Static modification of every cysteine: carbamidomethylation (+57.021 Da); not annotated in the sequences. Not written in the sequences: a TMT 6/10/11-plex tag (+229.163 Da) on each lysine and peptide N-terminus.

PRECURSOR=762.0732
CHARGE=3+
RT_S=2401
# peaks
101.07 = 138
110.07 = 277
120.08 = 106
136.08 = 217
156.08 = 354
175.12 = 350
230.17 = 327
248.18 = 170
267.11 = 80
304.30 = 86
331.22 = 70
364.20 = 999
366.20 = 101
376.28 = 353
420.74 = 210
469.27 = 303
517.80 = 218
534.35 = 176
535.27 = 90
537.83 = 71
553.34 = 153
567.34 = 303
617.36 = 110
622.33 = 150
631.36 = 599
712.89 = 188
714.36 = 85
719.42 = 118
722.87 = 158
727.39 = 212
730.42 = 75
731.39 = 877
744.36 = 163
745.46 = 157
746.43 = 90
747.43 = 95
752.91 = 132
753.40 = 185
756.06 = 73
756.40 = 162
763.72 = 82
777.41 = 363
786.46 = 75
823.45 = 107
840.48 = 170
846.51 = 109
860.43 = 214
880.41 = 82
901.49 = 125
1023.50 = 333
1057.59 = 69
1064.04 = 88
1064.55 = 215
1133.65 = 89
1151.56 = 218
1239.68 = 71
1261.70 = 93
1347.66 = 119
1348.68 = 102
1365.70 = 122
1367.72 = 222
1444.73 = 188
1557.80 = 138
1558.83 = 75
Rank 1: ERPDLPPVQYEPVLCSR (confident)
PTMs: only the fixed ones; Chemical formula: C98[13C]4H163N26[15N]O30S; Theoretical neutral mass: 2283.1884 Da; Precursor error: +4.1 ppm; Share of listed intensity explained: 63%; Measured neutral mass: 2283.198 Da; Order taken from the database: E1-D4, P12-V13, L14-S16
What each peak is: 101.07 -> imm(Q), 136.08 -> imm(Y), 175.12 -> y1, 230.17 -> tag ion, 331.22 -> a1, 364.20 -> b4++, 366.20 -> y6++, 420.74 -> b5++, 469.27 -> b6++, 517.80 -> b7++, 535.27 -> y4, 567.34 -> b8++, 631.36 -> b9++, 712.89 -> b10++, 714.36 -> y6-NH3, 722.87 -> y12++, 727.39 -> b4, 731.39 -> y6, 756.06 -> p-H2O+++, 756.40 -> p-NH3+++, 777.41 -> b11++, 823.45 -> b5-NH3, 840.48 -> b5, 860.43 -> y7, 1023.50 -> y8, 1133.65 -> b8, 1151.56 -> y9, 1261.70 -> b9, 1347.66 -> y11, 1444.73 -> y12, 1557.80 -> y13

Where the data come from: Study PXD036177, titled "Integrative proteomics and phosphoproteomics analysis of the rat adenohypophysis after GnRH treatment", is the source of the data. The sample was obtained from Rattus norvegicus. Sample details: material: adenohypophysis; multiplexed conditions: negative control and GnRH (gonadorelin) treated. The sample was digested using trypsin. The peptide ions were fragmented by HCD; the mass spectrometer was Q Exactive HF.